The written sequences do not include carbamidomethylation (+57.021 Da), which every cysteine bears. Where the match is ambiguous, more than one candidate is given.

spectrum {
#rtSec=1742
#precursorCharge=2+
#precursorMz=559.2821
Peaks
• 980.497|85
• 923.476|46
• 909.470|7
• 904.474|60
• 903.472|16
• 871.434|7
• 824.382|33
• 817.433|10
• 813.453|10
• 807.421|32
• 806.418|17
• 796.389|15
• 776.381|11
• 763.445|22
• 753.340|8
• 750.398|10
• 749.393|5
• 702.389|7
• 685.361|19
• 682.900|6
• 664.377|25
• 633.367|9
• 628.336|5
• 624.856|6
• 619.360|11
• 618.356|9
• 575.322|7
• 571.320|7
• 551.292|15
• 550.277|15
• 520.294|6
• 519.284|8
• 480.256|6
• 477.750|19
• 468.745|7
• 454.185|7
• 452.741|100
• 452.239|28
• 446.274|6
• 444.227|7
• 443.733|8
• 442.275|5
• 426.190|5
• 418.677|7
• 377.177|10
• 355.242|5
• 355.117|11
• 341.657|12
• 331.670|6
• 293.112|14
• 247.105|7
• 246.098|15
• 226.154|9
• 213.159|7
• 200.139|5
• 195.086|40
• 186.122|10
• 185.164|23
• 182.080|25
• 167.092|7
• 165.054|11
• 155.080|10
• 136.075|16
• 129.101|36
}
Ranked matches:
1. HGCVIAAARY (confidence 0.99)
Mods: only the fixed ones
Calculated mass: 1116.5498 Da
Mass error: -0.2 ppm
Cleavages seen: 7 of 9
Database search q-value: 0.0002
Protein match: TRPM8 channel-associated factor 1 (TCAF1, Q9Y4C2)
Residues: 254-263
Precursor neutral mass: 1116.550 Da
Residues the ladder does not order: A7-R9
Fragment matches:
y(9)	980.497
y(8)	923.476
b(2)	195.086
y(6)	664.377
y(1)	182.080
y(7)	763.445
imm. Y	136.075
y(5)	551.292
p-H2O^2	550.277
b(3)	355.117
internal-CVIA	444.227
b(4)	454.185
b(9)^2	468.745
a(2)	167.092
y(4)	480.256
a(4)	426.190
Probably mixed in: RVVSEGGKPKVQVEY, 3+, precursor 558.98. Ions: b(3) 355.242, b(4) 442.275, b(5) 571.320, b(6) 628.336, b(7) 685.361, b(8) 813.453

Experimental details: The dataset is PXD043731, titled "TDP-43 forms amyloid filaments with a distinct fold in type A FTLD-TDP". Biological source: Homo sapiens. Digestion: chymotrypsin. Spectra were recorded on Orbitrap Eclipse using HCD fragmentation.